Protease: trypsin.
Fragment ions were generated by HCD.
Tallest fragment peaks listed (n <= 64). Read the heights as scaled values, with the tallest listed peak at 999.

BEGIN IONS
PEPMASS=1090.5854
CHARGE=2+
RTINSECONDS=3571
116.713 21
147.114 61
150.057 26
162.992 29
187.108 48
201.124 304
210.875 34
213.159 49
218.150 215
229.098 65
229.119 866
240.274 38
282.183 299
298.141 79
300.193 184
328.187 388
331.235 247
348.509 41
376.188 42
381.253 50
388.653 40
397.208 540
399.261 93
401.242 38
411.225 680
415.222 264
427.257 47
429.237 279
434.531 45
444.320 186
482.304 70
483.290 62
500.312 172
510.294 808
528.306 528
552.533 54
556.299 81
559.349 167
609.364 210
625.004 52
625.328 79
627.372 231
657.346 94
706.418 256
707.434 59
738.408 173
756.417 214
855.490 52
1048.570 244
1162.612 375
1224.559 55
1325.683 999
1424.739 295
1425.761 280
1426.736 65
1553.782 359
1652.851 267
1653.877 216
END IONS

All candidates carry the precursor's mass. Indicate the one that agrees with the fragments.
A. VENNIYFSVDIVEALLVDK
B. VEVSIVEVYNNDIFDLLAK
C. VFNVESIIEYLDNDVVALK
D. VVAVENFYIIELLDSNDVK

Choice B, VEVSIVEVYNNDIFDLLAK.

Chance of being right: 99%
Peak annotations:
147.114  y1
187.108  int(VS)
201.124  a2
213.159  int(IV)
218.150  y2
229.119  b2
300.193  a3
328.187  b3
331.235  y3
376.188  int(DIF)
397.208  b4-H2O
399.261  int(VSIV)
415.222  b4
429.237  int(EVSI)
444.320  y4
500.312  a5
510.294  b5-H2O
528.306  b5
559.349  y5
609.364  b6-H2O
627.372  b6
706.418  y6
738.408  b7-H2O
756.417  b7
855.490  b8
1048.570  y9
1162.612  y10
1325.683  y11
1424.739  y12
1553.782  y13
1652.851  y14